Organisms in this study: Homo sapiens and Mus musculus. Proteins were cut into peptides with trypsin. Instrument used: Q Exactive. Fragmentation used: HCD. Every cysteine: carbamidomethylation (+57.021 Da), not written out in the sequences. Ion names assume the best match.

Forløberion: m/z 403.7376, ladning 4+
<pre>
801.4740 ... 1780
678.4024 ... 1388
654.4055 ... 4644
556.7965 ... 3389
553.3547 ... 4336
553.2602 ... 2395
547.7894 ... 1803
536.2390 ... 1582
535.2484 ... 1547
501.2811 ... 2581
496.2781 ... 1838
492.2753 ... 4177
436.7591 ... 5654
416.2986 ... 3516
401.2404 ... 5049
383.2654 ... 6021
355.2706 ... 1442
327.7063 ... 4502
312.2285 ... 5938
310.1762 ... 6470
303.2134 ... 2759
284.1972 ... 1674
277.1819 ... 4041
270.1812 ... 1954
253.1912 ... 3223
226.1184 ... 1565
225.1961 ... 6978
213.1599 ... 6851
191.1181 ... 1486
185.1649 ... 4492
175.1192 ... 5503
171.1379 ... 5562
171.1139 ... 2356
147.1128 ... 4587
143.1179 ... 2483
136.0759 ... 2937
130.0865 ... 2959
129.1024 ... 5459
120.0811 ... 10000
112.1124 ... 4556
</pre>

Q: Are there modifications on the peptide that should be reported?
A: No, nothing to report.

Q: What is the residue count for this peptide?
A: 14 residues.

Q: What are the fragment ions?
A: 175.12: y1+ +R, 303.21: y2+ +K, 416.30: y3+ +I, 553.35: y4+ +H, 277.18: y4++, 654.41: y5+ +T, 327.71: y5++, 801.47: y6+ +F, 401.24: y6++, 436.76: y7++ +A, 501.28: y8++ +E, 213.16: b2+ +LV, 312.23: b3+ +V, 383.27: b4+ +A, 492.28: y8-H2O++, 556.80: y9-H2O++, 185.16: a2+, 355.27: a4+, 143.12: int(VA-CO), 171.11: int(VA), 270.18: int(VVA), 120.08: immonium F

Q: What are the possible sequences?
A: LVVAVEEAFTHIKR
Probability correct: 0.99
Other candidates: nothing close

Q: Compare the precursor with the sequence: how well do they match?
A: Calc. m/z 403.7359, error +4.3 ppm.

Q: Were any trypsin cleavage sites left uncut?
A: 1 skipped, after K13.

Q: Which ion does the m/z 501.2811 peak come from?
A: What appears at m/z 501.2811 is y8++, namely the last 8 residues (EAFTHIKR), charge 2+.

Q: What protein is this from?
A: Vang-like protein 2 (VANGL2, Q9ULK5, Homo sapiens), residues 359 to 372; the same sequence is also encoded elsewhere (other genes: 1).